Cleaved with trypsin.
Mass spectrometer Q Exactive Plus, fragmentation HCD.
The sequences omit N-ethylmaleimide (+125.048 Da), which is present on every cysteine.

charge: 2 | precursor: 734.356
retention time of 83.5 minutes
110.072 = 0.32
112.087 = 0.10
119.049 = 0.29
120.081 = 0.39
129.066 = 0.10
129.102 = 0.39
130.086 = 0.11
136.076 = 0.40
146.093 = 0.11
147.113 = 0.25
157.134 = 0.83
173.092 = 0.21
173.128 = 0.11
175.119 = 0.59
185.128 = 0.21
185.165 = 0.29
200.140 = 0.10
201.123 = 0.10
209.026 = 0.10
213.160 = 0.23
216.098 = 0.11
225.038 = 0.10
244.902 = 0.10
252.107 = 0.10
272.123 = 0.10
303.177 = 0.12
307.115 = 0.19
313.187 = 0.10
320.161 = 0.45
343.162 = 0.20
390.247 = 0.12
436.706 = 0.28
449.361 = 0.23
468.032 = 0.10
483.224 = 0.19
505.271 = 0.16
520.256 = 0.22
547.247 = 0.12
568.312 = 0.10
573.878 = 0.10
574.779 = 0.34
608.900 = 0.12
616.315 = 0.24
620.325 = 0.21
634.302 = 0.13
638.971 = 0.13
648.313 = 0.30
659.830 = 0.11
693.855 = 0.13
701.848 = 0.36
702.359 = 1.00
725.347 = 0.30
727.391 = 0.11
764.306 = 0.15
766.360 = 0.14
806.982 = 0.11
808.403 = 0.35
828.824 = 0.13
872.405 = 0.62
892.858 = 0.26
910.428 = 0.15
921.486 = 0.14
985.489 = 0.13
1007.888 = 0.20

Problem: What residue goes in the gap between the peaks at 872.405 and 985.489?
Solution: A gap of 113.084 fits leucine or isoleucine (L/I), residue mass 113.084.

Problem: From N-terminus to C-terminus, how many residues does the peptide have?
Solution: 12 residues long.

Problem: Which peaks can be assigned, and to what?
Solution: 175.119 [y_1 +R], 520.256 [y_4 +PM(+15.99)T], 634.302 [y_5 +N], 872.405 [y_7 +HT], 436.706 [y_7(2+)], 985.489 [y_8 +L], 574.779 [y_9(2+) +Y], 648.313 [y_10(2+) +F], 173.092 [b_2 +TA], 320.161 [b_3 +F], 483.224 [b_4 +Y], 808.403 [y_7-CH4SO], 921.486 [y_8-CH4SO], 616.315 [y_10-CH4SO(2+)], 702.359 [precursor-CH4SO(2+)], 725.347 [precursor-H2O(2+)], 110.072 [imm(H)], 112.087 [imm(R-NH3)], 120.081 [imm(F)], 136.076 [imm(Y)]

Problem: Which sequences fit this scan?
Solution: TAFYLHTNPM(+15.99)TR
How sure: 0.99

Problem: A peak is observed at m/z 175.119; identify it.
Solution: Ion: y_1. m/z: 175.119. Corresponds to the last residue (R), charge 1+.

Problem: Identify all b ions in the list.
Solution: b2, b3 and b4.

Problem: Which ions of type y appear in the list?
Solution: y1, y4, y5, y7, y8, y9 and y10.

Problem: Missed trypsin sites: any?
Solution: No.